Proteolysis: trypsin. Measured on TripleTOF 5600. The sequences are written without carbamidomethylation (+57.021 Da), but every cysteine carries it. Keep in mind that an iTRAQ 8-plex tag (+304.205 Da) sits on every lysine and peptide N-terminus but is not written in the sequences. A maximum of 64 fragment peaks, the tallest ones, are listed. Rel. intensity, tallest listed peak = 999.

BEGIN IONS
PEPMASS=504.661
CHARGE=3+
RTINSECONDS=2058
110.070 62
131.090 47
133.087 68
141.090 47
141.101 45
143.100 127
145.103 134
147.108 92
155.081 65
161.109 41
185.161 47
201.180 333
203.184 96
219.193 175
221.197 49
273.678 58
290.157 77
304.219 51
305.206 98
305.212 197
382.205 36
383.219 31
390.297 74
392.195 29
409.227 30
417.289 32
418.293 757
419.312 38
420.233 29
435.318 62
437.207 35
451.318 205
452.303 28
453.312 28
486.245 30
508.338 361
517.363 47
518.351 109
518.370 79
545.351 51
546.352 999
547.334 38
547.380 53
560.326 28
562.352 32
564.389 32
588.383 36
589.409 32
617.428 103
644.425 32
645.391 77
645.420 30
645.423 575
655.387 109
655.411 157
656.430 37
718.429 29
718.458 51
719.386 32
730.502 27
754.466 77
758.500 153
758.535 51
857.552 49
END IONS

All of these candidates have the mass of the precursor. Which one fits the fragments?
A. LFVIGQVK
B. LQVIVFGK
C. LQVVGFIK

B, LQVIVFGK.

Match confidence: 0.99
Ions assigned:
305.212 → intact tag
390.297 → a1
418.293 → b1
451.318 → y1
508.338 → y2
518.351 → a2
546.352 → b2
617.428 → a3
645.423 → b3
655.411 → y3
754.466 → y4
758.500 → b4